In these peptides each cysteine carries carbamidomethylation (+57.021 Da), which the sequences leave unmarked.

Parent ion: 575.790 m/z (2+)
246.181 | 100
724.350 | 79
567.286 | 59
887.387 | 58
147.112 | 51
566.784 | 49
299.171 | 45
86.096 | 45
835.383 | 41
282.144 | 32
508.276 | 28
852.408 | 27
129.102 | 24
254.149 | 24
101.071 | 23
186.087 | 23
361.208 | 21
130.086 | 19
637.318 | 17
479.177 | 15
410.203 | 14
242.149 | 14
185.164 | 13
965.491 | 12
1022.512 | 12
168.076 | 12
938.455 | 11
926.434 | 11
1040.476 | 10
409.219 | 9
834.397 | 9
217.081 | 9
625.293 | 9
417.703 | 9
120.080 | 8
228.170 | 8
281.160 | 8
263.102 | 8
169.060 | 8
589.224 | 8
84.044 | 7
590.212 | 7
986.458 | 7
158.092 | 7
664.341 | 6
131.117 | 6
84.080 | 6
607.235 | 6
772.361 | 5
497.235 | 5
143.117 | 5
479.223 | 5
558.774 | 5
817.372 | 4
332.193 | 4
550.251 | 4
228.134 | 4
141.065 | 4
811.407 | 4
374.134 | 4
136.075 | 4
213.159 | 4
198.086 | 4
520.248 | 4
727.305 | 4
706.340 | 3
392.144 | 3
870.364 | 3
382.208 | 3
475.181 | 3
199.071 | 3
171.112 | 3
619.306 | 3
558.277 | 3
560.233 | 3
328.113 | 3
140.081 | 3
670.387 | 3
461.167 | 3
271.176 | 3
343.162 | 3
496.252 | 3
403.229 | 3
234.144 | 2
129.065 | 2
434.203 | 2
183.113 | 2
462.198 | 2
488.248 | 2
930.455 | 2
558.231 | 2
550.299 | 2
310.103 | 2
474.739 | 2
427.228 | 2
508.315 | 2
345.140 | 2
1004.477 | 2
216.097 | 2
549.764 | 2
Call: QGLQSEFDVK
Est. probability: 0.99
Modified residues: none
Theoretical neutral mass: 1149.5666 Da
Explained intensity: 82%
Cleavages seen: 9 of 9
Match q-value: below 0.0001
Neutral mass: 1149.565 Da
Stretches of unproven order: none
Interpreted peaks: E-H2O immonium at 84.044, K-NH3 immonium at 84.080, L/I immonium at 86.096, a(1)+ at 101.071, F immonium at 120.080, y(1)-H2O+ at 129.102, y(1)-NH3+ at 130.086, GL-CO internal at 143.117, y(1)+ at 147.112, a(2)+ at 158.092, b(2)-H2O+ at 168.076, b(2)-NH3+ at 169.060, GL internal at 171.112, b(2)+ at 186.087, QS-H2O internal at 198.086, SE-H2O internal at 199.071, QS internal at 216.097, SE internal at 217.081, y(2)-H2O+ at 228.170, LQ internal at 242.149, y(2)+ at 246.181, FD internal at 263.102, a(3)+ at 271.176, b(3)-H2O+ at 281.160, b(3)-NH3+ at 282.144, b(3)+ at 299.171, QSE internal at 345.140, y(3)+ at 361.208, EFD-H2O internal at 374.134, EFD internal at 392.144, b(4)-H2O+ at 409.219, b(4)-NH3+ at 410.203, y(7)-H2O++ at 417.703, b(4)+ at 427.228, y(8)-NH3++ at 474.739, SEFD internal at 479.177, b(5)-H2O+ at 496.252, b(5)-NH3+ at 497.235, y(4)+ at 508.276, prec-H2O++ at 566.784, prec-H2O++ iso1 at 567.286, y(5)-H2O+ at 619.306, b(6)-H2O+ at 625.293, y(5)+ at 637.318, y(6)-H2O+ at 706.340, y(6)+ at 724.350, b(7)-H2O+ at 772.361, y(7)-H2O+ at 834.397, y(7)-NH3+ at 835.383, y(7)+ at 852.408, b(8)-H2O+ at 887.387, y(8)+ at 965.491, b(9)-H2O+ at 986.458, y(9)+ at 1022.512

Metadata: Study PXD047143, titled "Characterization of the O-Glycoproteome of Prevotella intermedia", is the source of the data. Source species: Prevotella intermedia ATCC 25611 = DSM 20706. Conditions of this sample: strain: ATCC 25611. enzyme=trypsin. The peptides were measured on Orbitrap Fusion Lumos.